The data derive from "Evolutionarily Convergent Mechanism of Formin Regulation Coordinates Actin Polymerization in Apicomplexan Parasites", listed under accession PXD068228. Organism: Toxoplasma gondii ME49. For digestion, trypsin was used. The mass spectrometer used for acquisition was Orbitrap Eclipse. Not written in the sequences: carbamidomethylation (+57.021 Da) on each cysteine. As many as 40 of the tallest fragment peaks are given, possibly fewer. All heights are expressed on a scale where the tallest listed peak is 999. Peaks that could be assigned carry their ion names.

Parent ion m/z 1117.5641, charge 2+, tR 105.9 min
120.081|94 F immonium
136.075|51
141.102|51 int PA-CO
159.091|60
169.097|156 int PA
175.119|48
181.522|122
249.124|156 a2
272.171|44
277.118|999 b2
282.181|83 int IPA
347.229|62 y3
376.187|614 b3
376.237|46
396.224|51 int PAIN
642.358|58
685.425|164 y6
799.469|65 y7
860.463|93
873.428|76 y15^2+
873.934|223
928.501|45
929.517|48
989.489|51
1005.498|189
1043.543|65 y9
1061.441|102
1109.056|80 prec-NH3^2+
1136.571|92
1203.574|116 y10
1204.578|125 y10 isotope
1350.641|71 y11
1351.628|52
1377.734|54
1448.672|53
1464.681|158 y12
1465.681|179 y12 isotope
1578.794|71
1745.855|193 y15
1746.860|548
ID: FEVIPAINFCDENPIQSIK (secure, 99%)
Calculated mass: 2233.1089 Da | Intensity explained: 63% | Backbone bonds with an ion: 10 of 18 | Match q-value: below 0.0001 | Protein: Transcription factor s-ii (Tfiis), central domain-containing protein (TGME49_224660, S8GEU8) | Position in protein: 137-155 | Organism: Toxoplasma gondii | Neutral mass: 2233.114 Da